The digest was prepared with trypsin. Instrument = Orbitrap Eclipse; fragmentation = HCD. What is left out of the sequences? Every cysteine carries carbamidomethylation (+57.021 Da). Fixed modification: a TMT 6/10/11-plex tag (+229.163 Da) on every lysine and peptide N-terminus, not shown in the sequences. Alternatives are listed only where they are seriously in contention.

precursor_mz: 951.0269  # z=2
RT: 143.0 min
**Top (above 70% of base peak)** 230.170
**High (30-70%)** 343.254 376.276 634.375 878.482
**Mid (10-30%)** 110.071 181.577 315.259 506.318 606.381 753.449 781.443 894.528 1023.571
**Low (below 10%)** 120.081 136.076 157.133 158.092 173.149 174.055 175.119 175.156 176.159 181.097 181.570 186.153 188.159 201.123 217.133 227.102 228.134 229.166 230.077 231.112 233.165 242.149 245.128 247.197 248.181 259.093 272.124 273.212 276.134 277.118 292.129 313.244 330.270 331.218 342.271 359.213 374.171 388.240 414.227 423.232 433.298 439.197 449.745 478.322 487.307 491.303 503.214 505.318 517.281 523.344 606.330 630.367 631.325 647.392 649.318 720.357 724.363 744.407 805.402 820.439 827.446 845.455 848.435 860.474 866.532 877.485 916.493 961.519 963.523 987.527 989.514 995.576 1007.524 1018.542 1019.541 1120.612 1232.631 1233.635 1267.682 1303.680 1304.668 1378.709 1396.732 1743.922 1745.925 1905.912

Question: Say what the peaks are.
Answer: 376.276 y1, 505.318 y2, 878.482 y5, 1007.524 y6, 343.254 b1, 506.318 b2, 634.375 b3, 781.443 b4, 894.528 b5, 1023.571 b6, 1267.682 b8, 1396.732 b9, 487.307 y2-H2O, 860.474 y5-H2O, 989.514 y6-H2O, 315.259 a1, 478.322 a2, 606.381 a3, 753.449 a4, 866.532 a5, 995.576 a6, 217.133 internal-PF-CO, 227.102 internal-EP, 245.128 internal-PF, 259.093 internal-EE, 276.134 internal-QF, 277.118 internal-FE, 292.129 internal-YQ, 374.171 internal-EPF, 439.197 internal-YQF, 503.214 internal-EPFE, 120.081 imm(F), 136.076 imm(Y), 230.170 whole tag

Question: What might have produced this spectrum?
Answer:
1) LYQFIEPFEEK (0.99)